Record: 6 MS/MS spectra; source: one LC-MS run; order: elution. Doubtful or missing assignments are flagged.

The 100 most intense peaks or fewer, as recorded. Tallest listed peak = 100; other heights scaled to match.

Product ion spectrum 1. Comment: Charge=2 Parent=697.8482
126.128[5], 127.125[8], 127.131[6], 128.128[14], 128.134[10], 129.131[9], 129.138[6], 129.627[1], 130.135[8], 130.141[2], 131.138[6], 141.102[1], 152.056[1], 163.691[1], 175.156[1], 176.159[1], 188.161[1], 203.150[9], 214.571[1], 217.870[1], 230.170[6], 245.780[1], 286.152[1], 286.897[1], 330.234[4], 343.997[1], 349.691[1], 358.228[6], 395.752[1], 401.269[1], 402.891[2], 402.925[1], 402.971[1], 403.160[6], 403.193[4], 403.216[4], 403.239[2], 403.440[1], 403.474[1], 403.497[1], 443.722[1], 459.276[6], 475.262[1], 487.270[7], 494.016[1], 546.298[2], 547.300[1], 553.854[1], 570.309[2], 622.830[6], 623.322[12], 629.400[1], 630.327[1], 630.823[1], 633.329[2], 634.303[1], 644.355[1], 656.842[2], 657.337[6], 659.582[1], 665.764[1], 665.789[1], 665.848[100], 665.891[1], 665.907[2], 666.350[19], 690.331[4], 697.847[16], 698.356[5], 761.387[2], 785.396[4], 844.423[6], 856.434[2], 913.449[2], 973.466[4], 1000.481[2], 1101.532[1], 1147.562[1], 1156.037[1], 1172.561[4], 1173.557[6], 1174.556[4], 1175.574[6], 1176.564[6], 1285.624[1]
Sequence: (+229.16)-QEM(+15.99)QSAGSQR(+28.03) [0.75]
Interpreted peaks:
203.150 → y1
475.262 → y4
546.298 → y5
633.329 → y6
761.387 → y7
358.228 → b1
487.270 → b2
634.303 → b3
844.423 → y8-CH4SO
973.466 → y9-CH4SO
570.309 → b3-CH4SO
785.396 → b5-CH4SO
856.434 → b6-CH4SO
913.449 → b7-CH4SO
1000.481 → b8-CH4SO
330.234 → a1
459.276 → a2
665.848 → prec-CH4SO++
697.847 → prec++
230.170 → intact tag
126.128 → reporter
127.125 → reporter
127.131 → reporter
128.128 → reporter
128.134 → reporter
129.131 → reporter
129.138 → reporter
130.135 → reporter
130.141 → reporter
131.138 → reporter
547.300 → y5 isotope
666.350 → prec-CH4SO++ isotope

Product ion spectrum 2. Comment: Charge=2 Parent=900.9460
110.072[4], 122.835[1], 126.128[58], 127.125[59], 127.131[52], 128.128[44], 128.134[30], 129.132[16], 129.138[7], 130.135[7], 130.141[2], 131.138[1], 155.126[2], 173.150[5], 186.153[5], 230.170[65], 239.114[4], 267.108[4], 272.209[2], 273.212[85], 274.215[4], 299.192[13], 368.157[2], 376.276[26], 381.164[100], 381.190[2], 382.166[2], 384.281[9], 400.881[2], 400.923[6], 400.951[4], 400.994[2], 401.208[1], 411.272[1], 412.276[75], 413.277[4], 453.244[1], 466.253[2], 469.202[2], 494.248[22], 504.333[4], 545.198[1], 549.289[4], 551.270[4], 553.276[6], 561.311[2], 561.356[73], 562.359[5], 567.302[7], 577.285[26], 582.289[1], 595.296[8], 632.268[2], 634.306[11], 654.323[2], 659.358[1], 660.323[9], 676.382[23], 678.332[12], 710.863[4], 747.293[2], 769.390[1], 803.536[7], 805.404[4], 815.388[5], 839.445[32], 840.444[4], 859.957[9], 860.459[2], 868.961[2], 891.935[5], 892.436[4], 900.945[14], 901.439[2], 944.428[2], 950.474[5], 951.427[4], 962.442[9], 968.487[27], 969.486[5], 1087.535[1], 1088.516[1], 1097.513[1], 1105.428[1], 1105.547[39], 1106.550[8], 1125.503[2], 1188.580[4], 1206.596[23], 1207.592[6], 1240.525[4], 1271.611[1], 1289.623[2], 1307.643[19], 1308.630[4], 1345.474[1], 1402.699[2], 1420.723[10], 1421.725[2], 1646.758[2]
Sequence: (+229.16)-C(+47.98)LTTHEYDGQK(+229.16) [0.90]
Interpreted peaks:
376.276 → y1
504.333 → y2
561.356 → y3
676.382 → y4
839.445 → y5
968.487 → y6
1105.547 → y7
553.276 → y7++
1206.596 → y8
1307.643 → y9
654.323 → y9++
1420.723 → y10
710.863 → y10++
381.164 → b1
494.248 → b2
595.296 → b3
962.442 → b6
1125.503 → b7
1240.525 → b8
659.358 → y4-NH3
950.474 → y6-H2O
1087.535 → y7-H2O
1088.516 → y7-NH3
1188.580 → y8-H2O
1289.623 → y9-H2O
577.285 → b3-H2O
678.332 → b4-H2O
815.388 → b5-H2O
944.428 → b6-H2O
466.253 → a2
567.302 → a3
1097.513 → a7
891.935 → prec-H2O++
900.945 → prec++
239.114 → int TH
267.108 → int HE
368.157 → int THE
453.244 → int LTTH
469.202 → int TTHE
545.198 → int HEYD
110.072 → immonium H
230.170 → intact tag
126.128 → reporter
127.125 → reporter
127.131 → reporter
128.128 → reporter
128.134 → reporter
129.132 → reporter
129.138 → reporter
130.135 → reporter
130.141 → reporter
131.138 → reporter
382.166 → b1 isotope
562.359 → y3 isotope
840.444 → y5 isotope
892.436 → prec-H2O++ isotope
969.486 → y6 isotope
1106.550 → y7 isotope
1207.592 → y8 isotope
1421.725 → y10 isotope

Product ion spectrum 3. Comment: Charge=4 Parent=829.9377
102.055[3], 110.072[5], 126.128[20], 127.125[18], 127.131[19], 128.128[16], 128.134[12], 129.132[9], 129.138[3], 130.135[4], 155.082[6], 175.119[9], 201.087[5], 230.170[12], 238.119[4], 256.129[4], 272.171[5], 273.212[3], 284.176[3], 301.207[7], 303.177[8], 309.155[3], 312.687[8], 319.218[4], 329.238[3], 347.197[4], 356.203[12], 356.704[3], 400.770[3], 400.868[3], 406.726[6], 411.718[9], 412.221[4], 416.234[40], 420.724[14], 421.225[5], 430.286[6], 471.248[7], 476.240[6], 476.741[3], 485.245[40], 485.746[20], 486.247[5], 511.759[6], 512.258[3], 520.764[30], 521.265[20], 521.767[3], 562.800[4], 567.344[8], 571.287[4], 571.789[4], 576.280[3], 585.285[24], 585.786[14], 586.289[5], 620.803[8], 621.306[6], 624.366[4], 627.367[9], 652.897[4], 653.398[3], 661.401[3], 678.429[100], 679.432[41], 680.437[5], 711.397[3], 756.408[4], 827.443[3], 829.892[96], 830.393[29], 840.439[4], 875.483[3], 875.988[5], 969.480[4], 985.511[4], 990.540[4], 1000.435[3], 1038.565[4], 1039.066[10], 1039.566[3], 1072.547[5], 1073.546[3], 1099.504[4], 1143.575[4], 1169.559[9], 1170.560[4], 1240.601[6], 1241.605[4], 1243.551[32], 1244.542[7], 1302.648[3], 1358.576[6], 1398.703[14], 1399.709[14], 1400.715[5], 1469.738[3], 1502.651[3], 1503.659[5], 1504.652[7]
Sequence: (+229.16)-VTHGSEEAEAPGTASSAAEGPK(+229.16)DPPVLPR at M+1 [0.99]
Interpreted peaks:
175.119 → y1
272.171 → y2
678.429 → y6
652.897 → y10++
875.483 → y15++
1038.565 → y19++
329.238 → b1
430.286 → b2
567.344 → b3
284.176 → b3++
624.366 → b4
312.687 → b4++
711.397 → b5
356.203 → b5++
840.439 → b6
420.724 → b6++
969.480 → b7
485.245 → b7++
520.764 → b8++
1169.559 → b9
585.285 → b9++
1240.601 → b10
620.803 → b10++
661.401 → y6-NH3
347.197 → b5-H2O++
411.718 → b6-H2O++
476.240 → b7-H2O++
511.759 → b8-H2O++
576.280 → b9-H2O++
155.082 → int PG
201.087 → int EA
238.119 → int PGT-H2O
256.129 → int PGT
627.367 → int GPK(+229.16)D
102.055 → immonium E
110.072 → immonium H
230.170 → intact tag
126.128 → reporter
127.125 → reporter
127.131 → reporter
128.128 → reporter
128.134 → reporter
129.132 → reporter
129.138 → reporter
130.135 → reporter
356.704 → b5++ isotope
412.221 → b6-H2O++ isotope
421.225 → b6++ isotope
476.741 → b7-H2O++ isotope
485.746 → b7++ isotope
486.247 → b7++ 2nd isotope
512.258 → b8-H2O++ isotope
521.265 → b8++ isotope
521.767 → b8++ 2nd isotope
585.786 → b9++ isotope
586.289 → b9++ 2nd isotope
621.306 → b10++ isotope
653.398 → y10++ isotope
679.432 → y6 isotope
680.437 → y6 2nd isotope
875.988 → y15++ isotope
1039.066 → y19++ isotope
1039.566 → y19++ 2nd isotope
1170.560 → b9 isotope
1241.605 → b10 isotope

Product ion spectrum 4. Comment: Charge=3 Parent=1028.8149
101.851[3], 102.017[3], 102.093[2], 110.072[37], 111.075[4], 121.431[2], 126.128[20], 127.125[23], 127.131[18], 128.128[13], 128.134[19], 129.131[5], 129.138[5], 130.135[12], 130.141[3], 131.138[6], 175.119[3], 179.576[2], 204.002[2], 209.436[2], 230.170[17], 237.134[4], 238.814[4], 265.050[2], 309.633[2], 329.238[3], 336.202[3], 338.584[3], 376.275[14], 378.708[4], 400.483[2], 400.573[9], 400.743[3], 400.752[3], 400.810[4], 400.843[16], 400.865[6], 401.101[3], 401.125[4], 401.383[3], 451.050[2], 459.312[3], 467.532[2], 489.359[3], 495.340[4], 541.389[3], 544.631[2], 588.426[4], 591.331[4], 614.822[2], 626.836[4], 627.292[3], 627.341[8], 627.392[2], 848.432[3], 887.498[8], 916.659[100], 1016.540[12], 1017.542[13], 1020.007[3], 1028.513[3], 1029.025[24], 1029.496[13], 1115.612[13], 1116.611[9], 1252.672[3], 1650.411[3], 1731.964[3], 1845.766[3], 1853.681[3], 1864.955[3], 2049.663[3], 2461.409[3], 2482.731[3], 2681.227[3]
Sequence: (+229.16)-DQVTTLEVHVC(+57.02)DC(+57.02)EGTVNNC(+57.02)M(+15.99)K(+229.16) at M+1 [0.55]
Interpreted peaks:
376.275 → y1
887.498 → b6
1016.540 → b7
1115.612 → b8
1252.672 → b9
626.836 → b9++
459.312 → y2-CH4SO
336.202 → int VHV
110.072 → immonium H
230.170 → intact tag
126.128 → reporter
127.125 → reporter
127.131 → reporter
128.128 → reporter
128.134 → reporter
129.131 → reporter
129.138 → reporter
130.135 → reporter
130.141 → reporter
131.138 → reporter
111.075 → immonium H isotope
627.341 → b9++ isotope
1017.542 → b7 isotope
1116.611 → b8 isotope

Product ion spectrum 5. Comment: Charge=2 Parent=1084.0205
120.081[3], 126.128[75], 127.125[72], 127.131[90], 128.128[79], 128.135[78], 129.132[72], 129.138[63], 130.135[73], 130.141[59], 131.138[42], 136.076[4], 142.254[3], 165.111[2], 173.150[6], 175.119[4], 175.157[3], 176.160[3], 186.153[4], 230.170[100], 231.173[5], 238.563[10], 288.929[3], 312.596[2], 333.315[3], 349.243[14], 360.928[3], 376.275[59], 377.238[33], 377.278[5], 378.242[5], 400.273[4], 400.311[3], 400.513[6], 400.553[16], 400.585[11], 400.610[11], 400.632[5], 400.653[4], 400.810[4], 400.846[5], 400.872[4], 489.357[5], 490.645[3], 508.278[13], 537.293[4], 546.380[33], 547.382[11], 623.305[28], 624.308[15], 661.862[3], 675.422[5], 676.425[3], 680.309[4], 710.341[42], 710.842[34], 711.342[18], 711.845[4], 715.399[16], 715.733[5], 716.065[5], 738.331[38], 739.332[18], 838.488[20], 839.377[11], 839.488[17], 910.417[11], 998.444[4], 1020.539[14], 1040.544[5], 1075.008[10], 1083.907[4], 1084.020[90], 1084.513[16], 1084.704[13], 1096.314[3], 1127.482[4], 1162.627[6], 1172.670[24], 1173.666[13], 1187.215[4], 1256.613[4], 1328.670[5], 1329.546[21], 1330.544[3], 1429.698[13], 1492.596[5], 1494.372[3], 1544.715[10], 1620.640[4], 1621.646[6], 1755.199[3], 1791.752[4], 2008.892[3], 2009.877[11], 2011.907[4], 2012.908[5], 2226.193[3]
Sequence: (+229.16)-FMDDTASESDYEGIK(+229.16) at M+1 [0.99]
Interpreted peaks:
376.275 → y1
489.357 → y2
546.380 → y3
675.422 → y4
838.488 → y5
1040.544 → y7
1256.613 → y9
377.238 → b1
508.278 → b2
623.305 → b3
738.331 → b4
839.377 → b5
910.417 → b6
349.243 → a1
710.341 → a4
1075.008 → prec-NH3++
120.081 → immonium F
136.076 → immonium Y
230.170 → intact tag
126.128 → reporter
127.125 → reporter
127.131 → reporter
128.128 → reporter
128.135 → reporter
129.132 → reporter
129.138 → reporter
130.135 → reporter
130.141 → reporter
131.138 → reporter
231.173 → intact tag isotope
377.278 → y1 isotope
378.242 → b1 isotope
547.382 → y3 isotope
624.308 → b3 isotope
676.425 → y4 isotope
711.342 → a4 isotope
739.332 → b4 isotope
839.488 → y5 isotope

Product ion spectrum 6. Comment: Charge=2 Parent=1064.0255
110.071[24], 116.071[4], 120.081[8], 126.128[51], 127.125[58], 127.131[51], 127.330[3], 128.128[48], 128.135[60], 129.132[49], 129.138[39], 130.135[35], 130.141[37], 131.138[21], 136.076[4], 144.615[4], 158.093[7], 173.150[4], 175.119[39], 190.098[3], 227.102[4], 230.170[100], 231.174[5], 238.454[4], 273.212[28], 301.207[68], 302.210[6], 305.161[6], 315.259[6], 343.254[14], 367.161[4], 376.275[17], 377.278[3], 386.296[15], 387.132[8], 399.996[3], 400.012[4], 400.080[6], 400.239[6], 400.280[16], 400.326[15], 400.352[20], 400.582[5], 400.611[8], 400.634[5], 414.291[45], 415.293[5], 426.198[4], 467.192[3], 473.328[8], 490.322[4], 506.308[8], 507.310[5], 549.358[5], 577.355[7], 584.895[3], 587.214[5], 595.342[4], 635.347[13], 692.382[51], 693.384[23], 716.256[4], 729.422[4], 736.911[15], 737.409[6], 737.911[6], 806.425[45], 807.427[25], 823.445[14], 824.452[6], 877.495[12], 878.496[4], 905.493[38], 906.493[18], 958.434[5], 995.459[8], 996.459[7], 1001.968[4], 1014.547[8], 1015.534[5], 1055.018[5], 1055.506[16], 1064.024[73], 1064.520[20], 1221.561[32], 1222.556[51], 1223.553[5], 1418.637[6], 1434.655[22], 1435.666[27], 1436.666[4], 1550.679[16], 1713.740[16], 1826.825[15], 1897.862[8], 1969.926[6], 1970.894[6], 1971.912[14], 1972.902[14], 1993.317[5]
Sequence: (+229.16)-ALYDNVPEC(+57.02)AEELAFR at M+1 [0.99]
Interpreted peaks:
175.119 → y1
506.308 → y4
635.347 → y5
995.459 → y8
1221.561 → y10
1434.655 → y12
301.207 → b1
414.291 → b2
577.355 → b3
692.382 → b4
806.425 → b5
905.493 → b6
158.093 → y1-NH3
305.161 → y2-NH3
273.212 → a1
386.296 → a2
549.358 → a3
877.495 → a6
1055.018 → prec-NH3++
227.102 → int PE
387.132 → int PEC(+57.02)
426.198 → int DNVP
587.214 → int PEC(+57.02)AE
716.256 → int PEC(+57.02)AEE
120.081 → immonium F
136.076 → immonium Y
230.170 → intact tag
126.128 → reporter
127.125 → reporter
127.131 → reporter
128.128 → reporter
128.135 → reporter
129.132 → reporter
129.138 → reporter
130.135 → reporter
130.141 → reporter
131.138 → reporter
231.174 → intact tag isotope
302.210 → b1 isotope
415.293 → b2 isotope
507.310 → y4 isotope
693.384 → b4 isotope
807.427 → b5 isotope
878.496 → a6 isotope
906.493 → b6 isotope
996.459 → y8 isotope
1222.556 → y10 isotope
1223.553 → y10 2nd isotope
1435.666 → y12 isotope
1436.666 → y12 2nd isotope

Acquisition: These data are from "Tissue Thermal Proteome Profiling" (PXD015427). Sample origin: Rattus norvegicus. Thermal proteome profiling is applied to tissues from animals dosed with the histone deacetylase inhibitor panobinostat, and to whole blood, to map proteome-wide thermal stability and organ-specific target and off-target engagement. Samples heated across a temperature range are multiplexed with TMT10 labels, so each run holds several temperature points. The sample was digested using trypsin. For these measurements the instrument was Q Exactive and fragmentation was done by HCD.